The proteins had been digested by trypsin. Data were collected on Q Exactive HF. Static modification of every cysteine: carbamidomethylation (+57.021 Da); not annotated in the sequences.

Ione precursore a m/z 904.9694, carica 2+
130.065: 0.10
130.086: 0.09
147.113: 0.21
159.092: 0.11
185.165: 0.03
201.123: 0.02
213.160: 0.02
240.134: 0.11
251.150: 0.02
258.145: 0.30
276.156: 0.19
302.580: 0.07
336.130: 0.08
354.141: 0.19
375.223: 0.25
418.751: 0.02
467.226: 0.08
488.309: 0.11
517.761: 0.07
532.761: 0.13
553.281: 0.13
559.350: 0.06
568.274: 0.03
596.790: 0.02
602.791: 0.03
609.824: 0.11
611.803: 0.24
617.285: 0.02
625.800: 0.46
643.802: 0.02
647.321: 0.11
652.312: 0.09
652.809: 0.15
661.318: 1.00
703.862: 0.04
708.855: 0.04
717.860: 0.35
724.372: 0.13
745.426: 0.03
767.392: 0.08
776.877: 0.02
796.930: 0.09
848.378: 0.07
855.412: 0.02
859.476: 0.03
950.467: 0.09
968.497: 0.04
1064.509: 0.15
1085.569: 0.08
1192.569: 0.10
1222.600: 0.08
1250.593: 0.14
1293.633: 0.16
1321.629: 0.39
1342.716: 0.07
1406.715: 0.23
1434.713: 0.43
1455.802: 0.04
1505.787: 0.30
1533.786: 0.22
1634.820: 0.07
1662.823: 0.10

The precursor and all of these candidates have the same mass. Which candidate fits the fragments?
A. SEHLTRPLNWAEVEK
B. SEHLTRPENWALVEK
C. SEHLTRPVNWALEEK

Answer: B (SEHLTRPENWALVEK).

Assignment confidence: very strong, 99%
Identified fragments: 661.318: b11(2+), 625.800: b10(2+), 1434.713: b12, 1321.629: b11, 717.860: b12(2+), 258.145: y2-H2O, 1505.787: a13, 375.223: y3, 1406.715: a12, 1533.786: b13, 147.113: y1, 276.156: y2, 354.141: b3, 1293.633: a11, 1064.509: b9, 652.809: b11-NH3(2+), 1250.593: b10, 532.761: b9(2+), 724.372: b6, 488.309: y4, 159.092: W immonium, 1662.823: b14, 796.930: y13(2+), 130.086: y1-NH3, 950.467: b8, 652.312: b11-H2O(2+), 767.392: b13(2+), 336.130: b3-H2O, 467.226: b4, 1085.569: y9, 1222.600: a10, 1342.716: y11, 559.350: y5, 1455.802: y12, 708.855: b12-H2O(2+), 568.274: b5, 745.426: y6, 185.165: internal LV-CO, 859.476: y7, 617.285: b10-NH3(2+), 213.160: internal LV, 251.150: internal HL